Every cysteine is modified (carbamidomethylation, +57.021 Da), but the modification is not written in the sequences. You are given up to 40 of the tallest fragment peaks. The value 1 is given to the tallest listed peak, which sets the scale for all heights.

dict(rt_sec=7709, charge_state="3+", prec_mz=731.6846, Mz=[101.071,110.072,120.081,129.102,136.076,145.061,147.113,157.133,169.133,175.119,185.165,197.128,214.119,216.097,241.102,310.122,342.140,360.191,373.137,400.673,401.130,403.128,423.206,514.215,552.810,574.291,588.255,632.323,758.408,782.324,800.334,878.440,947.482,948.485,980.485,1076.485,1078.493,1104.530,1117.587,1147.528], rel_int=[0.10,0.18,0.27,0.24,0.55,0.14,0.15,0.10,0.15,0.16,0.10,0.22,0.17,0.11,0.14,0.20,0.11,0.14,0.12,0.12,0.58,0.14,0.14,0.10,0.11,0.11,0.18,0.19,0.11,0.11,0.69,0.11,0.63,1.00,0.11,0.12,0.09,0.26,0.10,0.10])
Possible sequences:
1) GSSGAPVYVDLAYIPN(deam)HCSGK - 90%
Modified residues: deamidation on N16
Chemical formula: C96H145N25O32S
Calculated monoisotopic mass: 2192.0208 Da
Share of listed intensity explained: 36%
Bond coverage: 6 of 20
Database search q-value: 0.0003
Species: Homo sapiens
Neutral mass: 2192.032 Da
Fragment assignments: 110.07 imm H, 129.10 y1-H2O, 136.08 imm Y, 145.06 b2, 147.11 y1, 216.10 internal SGA, 342.14 b5-H2O, 360.19 internal PVY, 400.67 y7^2+, 574.29 internal PVYVD, 588.26 y5, 782.32 y7-H2O, 800.33 y7, 1076.49 y9, 1147.53 y10

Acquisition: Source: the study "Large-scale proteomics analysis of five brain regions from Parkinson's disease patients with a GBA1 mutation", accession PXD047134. This one is from Homo sapiens. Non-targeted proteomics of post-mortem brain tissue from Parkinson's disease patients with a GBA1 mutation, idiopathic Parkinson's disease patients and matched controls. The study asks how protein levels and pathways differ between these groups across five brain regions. Sample details: material: brain tissue; clinical group: idiopathic Parkinson's disease. enzyme=trypsin. Measured on Q Exactive HF (HCD).